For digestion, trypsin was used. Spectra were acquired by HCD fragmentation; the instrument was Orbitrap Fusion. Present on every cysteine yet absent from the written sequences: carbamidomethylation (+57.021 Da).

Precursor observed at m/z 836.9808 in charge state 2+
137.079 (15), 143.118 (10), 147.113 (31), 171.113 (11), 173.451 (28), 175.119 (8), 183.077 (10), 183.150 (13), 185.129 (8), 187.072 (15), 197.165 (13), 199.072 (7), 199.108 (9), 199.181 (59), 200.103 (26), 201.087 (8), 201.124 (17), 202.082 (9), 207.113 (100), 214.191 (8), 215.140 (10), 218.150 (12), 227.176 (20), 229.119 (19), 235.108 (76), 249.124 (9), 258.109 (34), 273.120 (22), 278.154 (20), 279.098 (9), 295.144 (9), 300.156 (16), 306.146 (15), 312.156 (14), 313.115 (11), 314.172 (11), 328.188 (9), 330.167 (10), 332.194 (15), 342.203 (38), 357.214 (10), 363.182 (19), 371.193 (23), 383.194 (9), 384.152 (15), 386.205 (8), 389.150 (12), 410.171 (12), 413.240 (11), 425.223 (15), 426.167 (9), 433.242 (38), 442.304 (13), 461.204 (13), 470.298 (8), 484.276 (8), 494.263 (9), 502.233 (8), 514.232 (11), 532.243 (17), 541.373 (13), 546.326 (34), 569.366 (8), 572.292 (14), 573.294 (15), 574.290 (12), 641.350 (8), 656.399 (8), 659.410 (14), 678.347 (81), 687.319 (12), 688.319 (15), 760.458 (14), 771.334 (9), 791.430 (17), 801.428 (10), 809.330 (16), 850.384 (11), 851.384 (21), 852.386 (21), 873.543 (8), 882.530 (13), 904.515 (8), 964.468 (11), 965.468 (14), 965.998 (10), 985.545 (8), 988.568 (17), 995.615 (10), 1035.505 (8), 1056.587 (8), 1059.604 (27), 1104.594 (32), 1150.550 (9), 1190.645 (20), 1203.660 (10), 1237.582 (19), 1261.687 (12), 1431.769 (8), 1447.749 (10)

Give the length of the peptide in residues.
It contains 15 residues.

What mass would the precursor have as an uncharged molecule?
A neutral mass of 1671.947 Da follows from (m/z − 1.00728) × 2.

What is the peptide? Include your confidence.
KIDLVAELLPSFEAK (high, 99%)

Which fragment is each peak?
ion	m/z
y(1)	147.113
y(2)-17	201.124
a(2)	214.191
y(2)	218.150
y(3)-17	330.167
b(3)	357.214
a(4)	442.304
b(4)	470.298
y(4)	494.263
a(5)	541.373
b(5)	569.366
y(6)	678.347
y(7)	791.430
b(8)	882.530
y(8)	904.515
b(9)	995.615
y(10)	1104.594
y(11)	1203.660
y(13)	1431.769

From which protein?
Putative cysteine--tRNA ligase (HMPREF0397_0698, D5RBW3), residues 130 to 144.